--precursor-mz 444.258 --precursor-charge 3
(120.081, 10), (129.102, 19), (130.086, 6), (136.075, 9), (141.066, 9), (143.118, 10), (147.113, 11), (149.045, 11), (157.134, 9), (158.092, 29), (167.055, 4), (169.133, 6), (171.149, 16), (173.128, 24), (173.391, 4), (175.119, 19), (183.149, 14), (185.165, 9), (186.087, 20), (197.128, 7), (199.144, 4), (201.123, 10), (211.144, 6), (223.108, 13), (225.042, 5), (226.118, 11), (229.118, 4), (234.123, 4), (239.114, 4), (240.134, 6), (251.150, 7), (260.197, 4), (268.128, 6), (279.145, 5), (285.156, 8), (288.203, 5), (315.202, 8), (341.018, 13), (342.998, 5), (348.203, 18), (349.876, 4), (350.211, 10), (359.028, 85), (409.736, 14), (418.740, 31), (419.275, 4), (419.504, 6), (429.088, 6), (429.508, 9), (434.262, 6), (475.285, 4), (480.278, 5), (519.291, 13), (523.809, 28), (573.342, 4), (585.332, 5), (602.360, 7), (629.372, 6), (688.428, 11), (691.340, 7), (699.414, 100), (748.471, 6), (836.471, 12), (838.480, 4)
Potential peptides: {"NAVPLHPNTVLR": "99%"}
PTMs: none
Monoisotopic mass: 1329.7517 Da
Explained intensity: 41%
Bond coverage: 8 of 11
Measured neutral mass: 1329.752 Da
Residues whose order the peaks leave open: N1-A2, N8-V10
Peak assignments:
(120.081, 10) (?), (129.102, 19) (?), (130.086, 6) (?), (136.075, 9) (?), (141.066, 9) (?), (143.118, 10) (?), (147.113, 11) (?), (149.045, 11) (?), (157.134, 9) (?), (158.092, 29) (a2), (167.055, 4) (?), (169.133, 6) (?), (171.149, 16) (?), (173.128, 24) (?), (173.391, 4) (?), (175.119, 19) (y1), (183.149, 14) (?), (185.165, 9) (?), (186.087, 20) (b2), (197.128, 7) (?), (199.144, 4) (?), (201.123, 10) (?), (211.144, 6) (?), (223.108, 13) (?), (225.042, 5) (?), (226.118, 11) (?), (229.118, 4) (?), (234.123, 4) (?), (239.114, 4) (?), (240.134, 6) (?), (251.150, 7) (?), (260.197, 4) (?), (268.128, 6) (b3-NH3), (279.145, 5) (?), (285.156, 8) (b3), (288.203, 5) (y2), (315.202, 8) (?), (341.018, 13) (?), (342.998, 5) (?), (348.203, 18) (internal PLH), (349.876, 4) (?), (350.211, 10) (y6++), (359.028, 85) (?), (409.736, 14) (y7-H2O++), (418.740, 31) (y7++), (419.275, 4) (?), (419.504, 6) (?), (429.088, 6) (?), (429.508, 9) (?), (434.262, 6) (?), (475.285, 4) (y8++), (480.278, 5) (?), (519.291, 13) (?), (523.809, 28) (y9++), (573.342, 4) (y10++), (585.332, 5) (y5-NH3), (602.360, 7) (y5), (629.372, 6) (?), (688.428, 11) (?), (691.340, 7) (?), (699.414, 100) (y6), (748.471, 6) (?), (836.471, 12) (y7), (838.480, 4) (?)

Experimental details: The sample: organism: human gut microbiota; material: fecal microbes (stool). The digest was prepared with trypsin. Fragmentation by HCD; spectra measured on Orbitrap Fusion.